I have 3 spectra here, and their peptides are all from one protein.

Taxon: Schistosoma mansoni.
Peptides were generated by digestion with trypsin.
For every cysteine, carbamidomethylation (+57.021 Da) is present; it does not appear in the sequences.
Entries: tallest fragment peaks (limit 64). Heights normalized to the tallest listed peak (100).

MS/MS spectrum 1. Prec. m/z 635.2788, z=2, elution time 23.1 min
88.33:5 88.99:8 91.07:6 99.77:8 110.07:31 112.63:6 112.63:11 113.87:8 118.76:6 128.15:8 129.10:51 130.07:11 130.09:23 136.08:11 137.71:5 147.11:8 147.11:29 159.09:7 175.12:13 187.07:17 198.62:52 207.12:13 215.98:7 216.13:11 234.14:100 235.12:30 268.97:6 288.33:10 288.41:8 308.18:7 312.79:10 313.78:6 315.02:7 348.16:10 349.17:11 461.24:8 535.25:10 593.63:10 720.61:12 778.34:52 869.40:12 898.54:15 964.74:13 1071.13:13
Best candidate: ADAPHGADWDSK
Confidence: almost certain
Fragment annotation: 110.07 immonium H, 129.10 y(1)-H2O, 130.09 y(1)-NH3, 147.11 y(1), 159.09 immonium W, 187.07 b(2), 207.12 internal PH-CO, 216.13 y(2)-H2O, 234.14 y(2), 235.12 internal PH, 349.17 y(3), 535.25 y(4), 778.34 y(7)

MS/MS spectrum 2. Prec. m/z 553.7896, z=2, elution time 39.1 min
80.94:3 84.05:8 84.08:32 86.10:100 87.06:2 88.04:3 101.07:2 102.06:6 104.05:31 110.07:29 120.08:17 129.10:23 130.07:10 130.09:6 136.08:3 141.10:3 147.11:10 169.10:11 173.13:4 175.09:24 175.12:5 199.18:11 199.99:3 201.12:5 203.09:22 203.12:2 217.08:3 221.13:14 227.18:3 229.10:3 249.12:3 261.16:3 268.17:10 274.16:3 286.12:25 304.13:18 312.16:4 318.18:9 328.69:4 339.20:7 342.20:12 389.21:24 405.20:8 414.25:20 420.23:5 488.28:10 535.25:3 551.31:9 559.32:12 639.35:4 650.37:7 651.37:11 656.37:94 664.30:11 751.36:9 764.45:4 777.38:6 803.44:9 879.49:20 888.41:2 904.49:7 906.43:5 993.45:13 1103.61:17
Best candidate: MATFPAVAGNK
Confidence: almost certain
Fragment annotation: 84.08 immonium K-NH3, 87.06 immonium N, 104.05 immonium M, 120.08 immonium F, 129.10 y(1)-H2O, 130.09 y(1)-NH3, 141.10 internal PA-CO, 147.11 y(1), 169.10 internal PA, 175.09 a(2), 203.09 b(2), 221.13 internal TF-CO, 249.12 internal TF, 261.16 y(2), 268.17 internal PAV, 286.12 b(3)-H2O, 304.13 b(3), 318.18 y(3), 328.69 y(7) 2+, 339.20 internal PAVA, 389.21 y(4), 488.28 y(5), 559.32 y(6), 639.35 y(7)-NH3, 656.37 y(7), 803.44 y(8), 904.49 y(9)
Probable co-eluting peptide: LLDIVHPAAR, charge 2, m/z 552.83; its peaks: 175.12 y(1), 227.18 b(2), 342.20 b(3), 414.25 y(4), 551.31 y(5), 650.37 y(6)

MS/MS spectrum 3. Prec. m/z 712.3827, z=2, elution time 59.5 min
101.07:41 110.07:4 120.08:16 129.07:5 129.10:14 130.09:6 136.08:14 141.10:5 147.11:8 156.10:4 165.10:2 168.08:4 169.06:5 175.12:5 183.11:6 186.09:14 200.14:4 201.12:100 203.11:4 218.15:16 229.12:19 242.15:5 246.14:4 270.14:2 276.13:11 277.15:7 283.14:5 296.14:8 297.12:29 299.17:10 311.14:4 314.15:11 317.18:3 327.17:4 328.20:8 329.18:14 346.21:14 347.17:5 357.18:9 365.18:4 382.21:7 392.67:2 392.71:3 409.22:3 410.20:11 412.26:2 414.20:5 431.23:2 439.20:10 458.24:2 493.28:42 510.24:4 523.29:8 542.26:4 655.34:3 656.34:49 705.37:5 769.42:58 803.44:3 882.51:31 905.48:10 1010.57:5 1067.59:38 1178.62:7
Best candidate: DIQGQILYFQAK
Confidence: almost certain
Fragment annotation: 101.07 immonium Q, 120.08 immonium F, 129.10 y(1)-H2O, 130.09 y(1)-NH3, 136.08 immonium Y, 147.11 y(1), 186.09 internal QG, 200.14 y(2)-H2O, 201.12 a(2), 218.15 y(2), 229.12 b(2), 242.15 internal IQ, 276.13 internal FQ, 277.15 internal LY, 283.14 internal YF-CO, 299.17 internal IQG, 311.14 internal YF, 314.15 internal QGQ, 328.20 y(3)-H2O, 329.18 a(3), 346.21 y(3), 347.17 internal FQA, 357.18 b(3), 412.26 internal GQIL, 414.20 b(4), 439.20 internal YFQ, 493.28 y(4), 510.24 internal YFQA, 542.26 b(5), 655.34 b(6), 656.34 y(5), 769.42 y(6), 882.51 y(7), 1010.57 y(8), 1067.59 y(9), 1178.62 y(10)-NH3

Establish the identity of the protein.
Ubiquitin carboxyl-terminal hydrolase 7 (A0A3Q0KIU5).

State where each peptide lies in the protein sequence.
ADAPHGADWDSK (231-242), DIQGQILYFQAK (784-795), MATFPAVAGNK (888-898).

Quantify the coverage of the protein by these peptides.
35 of 1412 residues; coverage 2%.